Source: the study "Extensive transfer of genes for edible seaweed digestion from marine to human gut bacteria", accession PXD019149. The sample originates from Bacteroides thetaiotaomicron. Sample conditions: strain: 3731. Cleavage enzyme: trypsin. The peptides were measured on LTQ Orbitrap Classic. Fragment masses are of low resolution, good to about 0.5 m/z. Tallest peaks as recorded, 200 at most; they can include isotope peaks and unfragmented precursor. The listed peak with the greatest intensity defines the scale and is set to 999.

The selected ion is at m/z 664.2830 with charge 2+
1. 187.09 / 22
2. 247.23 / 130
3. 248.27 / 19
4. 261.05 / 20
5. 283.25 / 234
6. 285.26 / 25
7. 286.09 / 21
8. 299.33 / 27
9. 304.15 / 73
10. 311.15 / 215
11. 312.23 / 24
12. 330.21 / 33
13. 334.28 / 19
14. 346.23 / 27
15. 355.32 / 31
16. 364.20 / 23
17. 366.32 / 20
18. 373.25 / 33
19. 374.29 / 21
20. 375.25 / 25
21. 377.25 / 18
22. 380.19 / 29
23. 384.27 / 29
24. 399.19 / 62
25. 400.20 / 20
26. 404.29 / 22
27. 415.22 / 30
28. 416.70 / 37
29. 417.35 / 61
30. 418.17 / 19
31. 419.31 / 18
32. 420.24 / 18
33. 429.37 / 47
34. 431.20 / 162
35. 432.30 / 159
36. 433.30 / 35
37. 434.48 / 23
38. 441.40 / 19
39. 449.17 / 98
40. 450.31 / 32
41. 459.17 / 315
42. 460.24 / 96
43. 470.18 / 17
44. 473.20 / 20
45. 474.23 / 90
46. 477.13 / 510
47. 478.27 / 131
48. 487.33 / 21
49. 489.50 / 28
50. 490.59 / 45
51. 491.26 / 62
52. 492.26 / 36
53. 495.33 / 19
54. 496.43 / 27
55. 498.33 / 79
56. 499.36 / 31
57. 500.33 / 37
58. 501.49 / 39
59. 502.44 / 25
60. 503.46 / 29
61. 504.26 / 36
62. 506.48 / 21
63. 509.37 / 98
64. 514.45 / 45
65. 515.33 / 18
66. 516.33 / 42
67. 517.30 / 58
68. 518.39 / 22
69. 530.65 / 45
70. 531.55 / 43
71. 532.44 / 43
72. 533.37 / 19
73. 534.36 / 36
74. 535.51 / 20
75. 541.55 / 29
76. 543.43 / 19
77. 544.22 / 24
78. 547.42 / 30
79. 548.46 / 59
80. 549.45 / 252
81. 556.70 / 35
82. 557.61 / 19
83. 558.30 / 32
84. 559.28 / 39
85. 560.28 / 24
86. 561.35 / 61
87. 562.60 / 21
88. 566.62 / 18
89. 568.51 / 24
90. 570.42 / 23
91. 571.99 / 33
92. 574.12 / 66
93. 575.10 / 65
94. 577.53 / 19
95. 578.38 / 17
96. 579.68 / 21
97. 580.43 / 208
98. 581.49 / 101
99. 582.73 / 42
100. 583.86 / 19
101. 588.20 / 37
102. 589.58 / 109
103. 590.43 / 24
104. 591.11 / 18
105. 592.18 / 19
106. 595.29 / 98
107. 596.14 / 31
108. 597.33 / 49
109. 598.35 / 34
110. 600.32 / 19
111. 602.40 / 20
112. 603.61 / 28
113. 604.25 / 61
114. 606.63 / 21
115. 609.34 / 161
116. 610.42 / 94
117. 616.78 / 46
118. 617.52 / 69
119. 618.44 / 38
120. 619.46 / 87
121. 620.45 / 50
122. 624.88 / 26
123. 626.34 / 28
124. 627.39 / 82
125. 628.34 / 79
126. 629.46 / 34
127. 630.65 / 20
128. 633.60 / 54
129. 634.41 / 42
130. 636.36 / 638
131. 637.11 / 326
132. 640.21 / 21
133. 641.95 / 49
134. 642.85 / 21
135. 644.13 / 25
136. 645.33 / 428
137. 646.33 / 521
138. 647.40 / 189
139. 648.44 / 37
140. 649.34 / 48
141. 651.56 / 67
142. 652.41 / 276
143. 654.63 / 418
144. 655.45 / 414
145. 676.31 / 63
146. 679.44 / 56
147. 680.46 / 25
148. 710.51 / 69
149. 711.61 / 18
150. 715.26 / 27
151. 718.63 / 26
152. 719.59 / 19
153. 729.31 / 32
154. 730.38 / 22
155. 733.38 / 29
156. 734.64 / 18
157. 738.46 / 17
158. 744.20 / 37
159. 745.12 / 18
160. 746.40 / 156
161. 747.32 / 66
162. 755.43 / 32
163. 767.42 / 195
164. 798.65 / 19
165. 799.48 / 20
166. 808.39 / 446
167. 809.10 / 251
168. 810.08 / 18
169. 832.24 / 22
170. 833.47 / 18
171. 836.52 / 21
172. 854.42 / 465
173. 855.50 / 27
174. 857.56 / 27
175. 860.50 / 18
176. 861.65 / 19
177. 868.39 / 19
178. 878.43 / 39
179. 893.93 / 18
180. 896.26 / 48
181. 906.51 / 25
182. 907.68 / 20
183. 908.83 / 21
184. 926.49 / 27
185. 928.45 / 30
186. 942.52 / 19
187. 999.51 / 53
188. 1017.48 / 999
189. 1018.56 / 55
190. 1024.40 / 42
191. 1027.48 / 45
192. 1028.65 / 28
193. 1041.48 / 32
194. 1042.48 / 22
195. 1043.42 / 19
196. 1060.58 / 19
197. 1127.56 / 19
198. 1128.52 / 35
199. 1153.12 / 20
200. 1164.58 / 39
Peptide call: YFYSDGYQER - 0.99
Mods: none | Calculated monoisotopic mass: 1326.5517 Da | Precursor error: -0.2 ppm | Matched intensity: 23% | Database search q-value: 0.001 | Stretches of unproven order: E9-R10
Assigned peaks:
a2	283.25
y2	304.15
b2	311.15
y3	432.30
y3 13C	433.30
b3	474.23
y8 2+	509.37
b4	561.35
y4	595.29
y4 13C	596.14
y5	652.41
b5	676.31
b6	733.38
y6	767.42
y7	854.42
y7 13C	855.50
b7-H2O	878.43
y8-H2O	999.51
y8	1017.48
y8 13C	1018.56
b8	1024.40
y9	1164.58